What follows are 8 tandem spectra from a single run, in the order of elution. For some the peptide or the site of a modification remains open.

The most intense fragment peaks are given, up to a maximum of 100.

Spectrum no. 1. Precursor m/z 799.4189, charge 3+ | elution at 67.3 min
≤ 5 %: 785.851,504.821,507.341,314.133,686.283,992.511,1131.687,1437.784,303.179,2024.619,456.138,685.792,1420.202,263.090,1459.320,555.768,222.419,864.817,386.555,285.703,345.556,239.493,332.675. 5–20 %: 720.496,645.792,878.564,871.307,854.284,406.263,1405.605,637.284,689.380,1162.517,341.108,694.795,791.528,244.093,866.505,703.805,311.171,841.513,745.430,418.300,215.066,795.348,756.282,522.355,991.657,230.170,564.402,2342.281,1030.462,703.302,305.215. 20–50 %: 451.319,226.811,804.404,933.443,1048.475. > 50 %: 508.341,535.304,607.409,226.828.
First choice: [TMTpro]-TEPGDEN[Deamidated]NQDISALVGK[TMTpro]
How sure: 99%
Monoisotopic mass: 2395.2364 Da; Share of listed intensity explained: 59%
Assigned peaks:
int. QD: 244.093
cleaved tag: 305.215
b1: 406.263
y1: 451.319
y2: 508.341
b2: 535.304
y3: 607.409
b4: 689.380
y4: 720.496
y5: 791.528
b5: 804.404
y6: 878.564
b6: 933.443
y7: 991.657
b7-H2O: 1030.462
b7: 1048.475
b8: 1162.517
b10: 1405.605

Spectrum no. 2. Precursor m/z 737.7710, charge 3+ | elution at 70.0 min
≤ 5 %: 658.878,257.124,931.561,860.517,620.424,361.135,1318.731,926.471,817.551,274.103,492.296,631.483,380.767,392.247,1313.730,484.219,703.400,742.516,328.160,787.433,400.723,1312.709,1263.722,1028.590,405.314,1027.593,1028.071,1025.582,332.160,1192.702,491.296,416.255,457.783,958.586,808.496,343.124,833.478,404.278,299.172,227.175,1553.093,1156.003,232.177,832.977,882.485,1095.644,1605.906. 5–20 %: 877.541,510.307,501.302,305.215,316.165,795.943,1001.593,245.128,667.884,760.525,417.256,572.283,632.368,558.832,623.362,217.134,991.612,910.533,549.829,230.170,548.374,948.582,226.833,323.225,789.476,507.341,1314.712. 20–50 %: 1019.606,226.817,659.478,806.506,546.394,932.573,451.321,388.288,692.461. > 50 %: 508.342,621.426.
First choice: K[TMTpro]LLTGDSPFAANALGK[TMTpro]
How sure: 95%
Monoisotopic mass: 2210.2920 Da; Share of listed intensity explained: 78%
Assigned peaks:
int. PF-CO: 217.134
int. LL: 227.175
int. PF: 245.128
int. AAN: 257.124
int. TGD: 274.103
int. NAL: 299.172
cleaved tag: 305.215
int. PFA: 316.165
int. AANA: 328.160
int. SPF: 332.160
int. TGDS: 361.135
b4(2+): 380.767
a1: 405.314
y1: 451.321
b6-H2O(2+): 457.783
b7-H2O(2+): 501.302
y2: 508.342
b7(2+): 510.307
b2: 546.394
b8-H2O(2+): 549.829
b8(2+): 558.832
int. PFAANA: 572.283
y3: 621.426
b9-H2O(2+): 623.362
a3: 631.483
b9(2+): 632.368
b10-H2O(2+): 658.878
b3: 659.478
b10(2+): 667.884
y4: 692.461
b11(2+): 703.400
b4-H2O: 742.516
b4: 760.525
b13-NH3(2+): 787.433
y5-NH3: 789.476
b13(2+): 795.943
y5: 806.506
b5: 817.551
y6-NH3: 860.517
y6: 877.541
y7-NH3: 931.561
b6: 932.573
y7: 948.582
a7: 991.612
b7-H2O: 1001.593
b7: 1019.606
y8: 1095.644
y9: 1192.702
b9: 1263.722

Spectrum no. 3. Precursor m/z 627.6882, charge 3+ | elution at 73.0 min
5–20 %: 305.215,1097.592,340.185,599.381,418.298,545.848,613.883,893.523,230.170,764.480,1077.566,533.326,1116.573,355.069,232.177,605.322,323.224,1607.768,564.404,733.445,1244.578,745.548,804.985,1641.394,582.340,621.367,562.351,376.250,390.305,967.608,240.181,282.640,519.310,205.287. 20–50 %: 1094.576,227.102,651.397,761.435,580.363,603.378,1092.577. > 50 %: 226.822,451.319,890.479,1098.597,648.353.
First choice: [TMTpro]-IDDIEPELAEK[TMTpro] isolated at M+1
How sure: 99%
Monoisotopic mass: 1879.0436 Da; Share of listed intensity explained: 49%
Assigned peaks:
int. EP: 227.102
cleaved tag: 305.215
int. IEP: 340.185
a1: 390.305
b1: 418.298
y1: 451.319
b2: 533.326
y2-H2O: 562.351
y2: 580.363
b3: 648.353
y3: 651.397
a4: 733.445
b4: 761.435
y4: 764.480
b5: 890.479
y5: 893.523
b7: 1116.573

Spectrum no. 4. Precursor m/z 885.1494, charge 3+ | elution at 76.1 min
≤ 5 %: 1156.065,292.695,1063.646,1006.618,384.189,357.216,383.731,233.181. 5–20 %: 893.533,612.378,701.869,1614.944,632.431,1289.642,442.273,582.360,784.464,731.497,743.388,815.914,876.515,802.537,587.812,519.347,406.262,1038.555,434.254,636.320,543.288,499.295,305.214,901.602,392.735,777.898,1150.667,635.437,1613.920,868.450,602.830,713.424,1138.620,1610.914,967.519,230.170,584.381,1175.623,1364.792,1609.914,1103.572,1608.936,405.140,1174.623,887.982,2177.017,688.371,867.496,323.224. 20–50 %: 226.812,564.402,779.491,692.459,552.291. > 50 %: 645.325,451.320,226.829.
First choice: [TMTpro]-HGITATW[Dioxidation]ADLTSGLNSGAIK[TMTpro]
How sure: 90%
Monoisotopic mass: 2652.4368 Da; Share of listed intensity explained: 63%
Assigned peaks:
cleaved tag: 305.214
b4(2+): 357.216
b5-H2O(2+): 383.731
b5(2+): 392.735
int. W[Dioxidation]AD: 405.140
b6-H2O(2+): 434.254
b1: 442.273
y1: 451.320
b2: 499.295
b7-H2O(2+): 543.288
b7(2+): 552.291
y2: 564.402
a3: 584.381
b8(2+): 587.812
b3: 612.378
y3: 635.437
b9-H2O(2+): 636.320
b9(2+): 645.325
y4: 692.459
b10(2+): 701.869
b4: 713.424
b11-H2O(2+): 743.388
y5: 779.491
b5: 784.464
b6-H2O: 867.496
y6-NH3: 876.515
y6: 893.533
y7: 1006.618
y8: 1063.646
b7: 1103.572
y9: 1150.667
b8: 1174.623
b8 iso1: 1175.623
b9: 1289.642
y11: 1364.792

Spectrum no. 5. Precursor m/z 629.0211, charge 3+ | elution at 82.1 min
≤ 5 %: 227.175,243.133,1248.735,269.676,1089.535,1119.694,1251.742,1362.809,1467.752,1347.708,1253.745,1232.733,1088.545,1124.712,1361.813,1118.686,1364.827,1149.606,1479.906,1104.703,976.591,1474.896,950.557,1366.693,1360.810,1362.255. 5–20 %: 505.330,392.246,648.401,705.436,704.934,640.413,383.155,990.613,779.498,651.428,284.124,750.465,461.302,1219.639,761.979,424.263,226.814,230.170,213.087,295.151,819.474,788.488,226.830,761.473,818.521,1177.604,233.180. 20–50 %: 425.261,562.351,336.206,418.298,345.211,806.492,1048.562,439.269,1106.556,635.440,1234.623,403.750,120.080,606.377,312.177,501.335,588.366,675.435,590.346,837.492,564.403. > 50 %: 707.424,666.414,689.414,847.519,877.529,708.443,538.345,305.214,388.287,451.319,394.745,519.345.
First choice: [TMTpro]-ITFID[Dehydrated]GDEGILLHR
How sure: 45%
Also possible: [TMTpro]-ITFIDGD[Dehydrated]EGILLHR [45%]
The site of the modification is ambiguous.
Assigned peaks for the leading candidate:
Imm-F: 120.080
y4(2+): 269.676
y2-NH3: 295.151
cleaved tag: 305.214
y2: 312.177
int. ID[Dehydrated]GD: 383.155
b1: 418.298
y3: 425.261
b2-H2O: 501.335
b2: 519.345
y4: 538.345
b3-H2O: 648.401
y5: 651.428
b3: 666.414
y6: 708.443
b4: 779.498
y7-H2O: 819.474
y7: 837.492
b7: 1048.562
y10-H2O: 1088.545
y10-NH3: 1089.535
y10: 1106.556
a8: 1149.606
b8: 1177.604
y11: 1219.639
b9: 1234.623
b10: 1347.708
y13: 1467.752

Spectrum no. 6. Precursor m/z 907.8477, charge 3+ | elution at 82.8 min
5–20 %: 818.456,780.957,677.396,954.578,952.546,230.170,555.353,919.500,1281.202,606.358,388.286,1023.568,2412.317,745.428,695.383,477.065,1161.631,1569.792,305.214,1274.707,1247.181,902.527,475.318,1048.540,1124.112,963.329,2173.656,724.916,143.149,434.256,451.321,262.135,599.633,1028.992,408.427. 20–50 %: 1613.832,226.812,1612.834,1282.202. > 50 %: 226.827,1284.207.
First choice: [TMTpro]-GLMAK[TMTpro]PD[Dehydrated]GSIIETPITANFR
How sure: 20%
Also possible: [TMTpro]-GLMAK[TMTpro]PDGS[Dehydrated]IIETPITANFR [15%]
The site of the modification is ambiguous.
Assigned peaks for the leading candidate:
cleaved tag: 305.214
b2: 475.318
b5(2+): 555.353
b3: 606.358
b4: 677.396
b10(2+): 780.957
y7: 818.456
y8: 919.500
b13(2+): 952.546
y9: 1048.540
y18(2+): 1124.112
y10: 1161.631
y11: 1274.707
y15: 1612.834
y15 iso1: 1613.832

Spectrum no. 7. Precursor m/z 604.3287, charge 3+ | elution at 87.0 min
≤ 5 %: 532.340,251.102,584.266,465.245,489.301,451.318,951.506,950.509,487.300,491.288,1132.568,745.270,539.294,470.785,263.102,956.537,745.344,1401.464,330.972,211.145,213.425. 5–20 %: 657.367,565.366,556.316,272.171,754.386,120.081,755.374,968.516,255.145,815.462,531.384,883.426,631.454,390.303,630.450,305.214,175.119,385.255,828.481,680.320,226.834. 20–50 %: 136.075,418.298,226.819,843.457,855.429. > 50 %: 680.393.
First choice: [TMTpro]-LFDYLTD[Dehydrated]TGNLPR
How sure: 55%
Also possible: [TMTpro]-LFDYLT[Dehydrated]DTGNLPR [35%]
The site of the modification is ambiguous.
Assigned peaks for the leading candidate:
Imm-F: 120.081
Imm-Y: 136.075
y1: 175.119
int. LP: 211.145
y2-NH3: 255.145
int. FD: 263.102
y2: 272.171
cleaved tag: 305.214
y3: 385.255
a1: 390.303
b1: 418.298
y5-NH3: 539.294
y5: 556.316
b2: 565.366
y6: 657.367
b3: 680.393
y7: 754.386
a4: 815.462
b4: 843.457
y8: 855.429
y9-H2O: 950.509
y9-H2O iso1: 951.506
b5: 956.537
y9: 968.516

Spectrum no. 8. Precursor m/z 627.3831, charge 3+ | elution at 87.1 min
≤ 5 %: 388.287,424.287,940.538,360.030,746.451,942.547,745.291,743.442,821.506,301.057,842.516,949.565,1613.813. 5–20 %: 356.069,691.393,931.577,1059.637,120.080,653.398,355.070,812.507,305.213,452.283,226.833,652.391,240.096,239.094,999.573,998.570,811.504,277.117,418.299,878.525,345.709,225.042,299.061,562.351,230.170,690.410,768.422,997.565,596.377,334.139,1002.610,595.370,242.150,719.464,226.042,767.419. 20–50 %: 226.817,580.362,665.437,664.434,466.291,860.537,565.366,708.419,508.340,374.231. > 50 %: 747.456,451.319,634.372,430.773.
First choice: [TMTpro]-LTDILAAGLQQ[Deamidated]K[TMTpro]
How sure: 99%
Monoisotopic mass: 1879.1276 Da; Share of listed intensity explained: 43%
Assigned peaks:
int. AGL: 242.150
cleaved tag: 305.213
b1: 418.299
y1: 451.319
y2-H2O: 562.351
y2: 580.362
b3: 634.372
y3-H2O: 690.410
y3-NH3: 691.393
y3: 708.419
a4: 719.464
b4: 747.456
y4: 821.506
b5: 860.537
y5: 878.525
b6: 931.577
y6: 949.565
b7: 1002.610
b8: 1059.637

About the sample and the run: Proteins were cut into peptides with trypsin. Mass spectrometer: Orbitrap Fusion Lumos.